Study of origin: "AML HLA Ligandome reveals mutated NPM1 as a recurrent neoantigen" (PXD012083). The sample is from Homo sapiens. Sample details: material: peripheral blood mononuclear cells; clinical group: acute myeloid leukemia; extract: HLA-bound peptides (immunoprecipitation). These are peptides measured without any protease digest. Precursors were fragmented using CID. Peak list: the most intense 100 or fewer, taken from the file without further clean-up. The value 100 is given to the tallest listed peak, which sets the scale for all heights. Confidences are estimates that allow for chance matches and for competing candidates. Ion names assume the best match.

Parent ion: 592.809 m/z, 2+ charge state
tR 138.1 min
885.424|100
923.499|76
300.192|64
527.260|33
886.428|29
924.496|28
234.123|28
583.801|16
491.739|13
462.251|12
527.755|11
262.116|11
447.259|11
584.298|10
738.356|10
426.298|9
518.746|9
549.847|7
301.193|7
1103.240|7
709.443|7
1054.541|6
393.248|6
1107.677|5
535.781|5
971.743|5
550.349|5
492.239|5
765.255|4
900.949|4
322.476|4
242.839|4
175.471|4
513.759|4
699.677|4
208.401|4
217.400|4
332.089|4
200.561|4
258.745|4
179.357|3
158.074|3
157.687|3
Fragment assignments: 300.192 [y3]; 447.259 [y4]; 923.499 [y8]; 462.251 [y8^2+]; 535.781 [y9^2+]; 262.116 [b2]; 738.356 [b6]; 885.424 [b7]; 491.739 [b8^2+]; 527.260 [b9^2+]; 518.746 [b9-17^2+]; 234.123 [a2]; 583.801 [precursor-18^2+]; 301.193 [y3 isotope]; 492.239 [b8^2+ isotope]; 584.298 [precursor-18^2+ isotope]; 886.428 [b7 isotope]; 924.496 [y8 isotope]
Putative peptide: NFPEHIFPAL, 99%
Modified residues: none | Elemental formula: C58H81N13O14 | Intensity explained: 79% | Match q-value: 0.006 | Protein's organism: Homo sapiens | Stretches of unproven order: P3-I6